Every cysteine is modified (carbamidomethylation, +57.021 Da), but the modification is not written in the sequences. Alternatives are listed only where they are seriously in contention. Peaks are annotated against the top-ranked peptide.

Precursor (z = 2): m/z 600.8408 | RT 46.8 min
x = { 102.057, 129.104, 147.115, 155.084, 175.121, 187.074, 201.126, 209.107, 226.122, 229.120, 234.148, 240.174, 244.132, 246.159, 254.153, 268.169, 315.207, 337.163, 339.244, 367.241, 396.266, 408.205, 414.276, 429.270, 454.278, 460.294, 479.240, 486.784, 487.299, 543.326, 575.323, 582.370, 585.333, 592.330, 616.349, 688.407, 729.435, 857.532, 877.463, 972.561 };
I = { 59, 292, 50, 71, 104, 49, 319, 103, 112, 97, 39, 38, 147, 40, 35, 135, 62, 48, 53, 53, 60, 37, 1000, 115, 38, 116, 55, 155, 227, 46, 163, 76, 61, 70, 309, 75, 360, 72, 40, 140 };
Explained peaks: y(1) (175.121), y(5) (616.349), y(6) (729.435), y(7) (857.532), y(7)++ (429.270), y(8) (972.561), y(8)++ (486.784), y(9)++ (543.326), b(2) (229.120), b(5) (585.333), a(2) (201.126), precursor-NH3++ (592.330), DK internal (244.132), imm. E (102.057)
Peptide call: DIDKLEAQIR
Confidence: 0.99
Calculated mass: 1199.6510 Da
Error: +13.4 ppm
Backbone bonds with an ion: 6 of 9
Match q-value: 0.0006
Precursor neutral mass: 1199.667 Da
Cleavage: one end was not made by the enzyme

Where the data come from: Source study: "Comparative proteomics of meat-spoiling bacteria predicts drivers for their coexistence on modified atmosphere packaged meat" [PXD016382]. For digestion, trypsin was used. The peptide ions were fragmented by HCD; the mass spectrometer was Q Exactive HF-X.